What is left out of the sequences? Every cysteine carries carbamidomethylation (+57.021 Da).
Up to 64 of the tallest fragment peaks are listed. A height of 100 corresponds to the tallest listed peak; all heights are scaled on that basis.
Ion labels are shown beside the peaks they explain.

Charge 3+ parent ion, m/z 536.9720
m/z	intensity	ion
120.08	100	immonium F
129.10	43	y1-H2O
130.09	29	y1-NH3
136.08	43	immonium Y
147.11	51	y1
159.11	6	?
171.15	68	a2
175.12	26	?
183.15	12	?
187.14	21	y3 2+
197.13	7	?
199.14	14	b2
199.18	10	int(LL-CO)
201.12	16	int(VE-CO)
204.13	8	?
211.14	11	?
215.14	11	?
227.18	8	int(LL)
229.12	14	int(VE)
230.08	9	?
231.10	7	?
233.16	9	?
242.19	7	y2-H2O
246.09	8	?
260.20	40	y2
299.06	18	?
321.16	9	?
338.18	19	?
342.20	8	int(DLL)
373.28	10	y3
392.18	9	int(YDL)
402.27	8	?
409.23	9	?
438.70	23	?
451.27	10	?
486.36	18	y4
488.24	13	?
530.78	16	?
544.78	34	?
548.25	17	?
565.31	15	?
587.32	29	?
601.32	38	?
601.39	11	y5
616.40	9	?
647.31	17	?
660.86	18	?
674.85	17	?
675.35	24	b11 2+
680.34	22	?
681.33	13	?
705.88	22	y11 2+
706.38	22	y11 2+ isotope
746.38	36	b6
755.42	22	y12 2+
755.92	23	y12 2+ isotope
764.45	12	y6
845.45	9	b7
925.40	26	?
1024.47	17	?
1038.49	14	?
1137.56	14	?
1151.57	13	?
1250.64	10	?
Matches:
- VVERFDVYDLLLK [0.99]
Elemental formula: C76H121N17O21; Theoretical neutral mass: 1607.8923 Da; Share of listed intensity explained: 55%; Cleavages seen: 9 of 12; Protein: Periplasmic protein involved in polysaccharide export (VSAL_I0277, B6EPI2); Residues the ladder does not order: E3-D6
Another precursor seems to contribute: FRDEGRDVLLFIDNIYR/4 at m/z 536.03, with y1 (175.12) | y2 (338.18) | y3 (451.27) | b4 (548.25) | y4 (565.31) | y5 (680.34)

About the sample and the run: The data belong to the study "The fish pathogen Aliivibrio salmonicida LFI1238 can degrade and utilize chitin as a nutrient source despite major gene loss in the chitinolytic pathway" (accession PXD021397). organism=Aliivibrio salmonicida LFI1238. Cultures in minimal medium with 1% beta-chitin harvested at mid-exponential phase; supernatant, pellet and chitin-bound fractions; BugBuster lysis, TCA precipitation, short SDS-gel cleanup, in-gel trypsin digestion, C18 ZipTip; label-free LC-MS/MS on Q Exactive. The sample: strain: LFI1238; medium: minimal medium with 1% beta-chitin as sole carbon source; time: mid-exponential phase. Proteins were digested with trypsin. Setup: Q Exactive, HCD.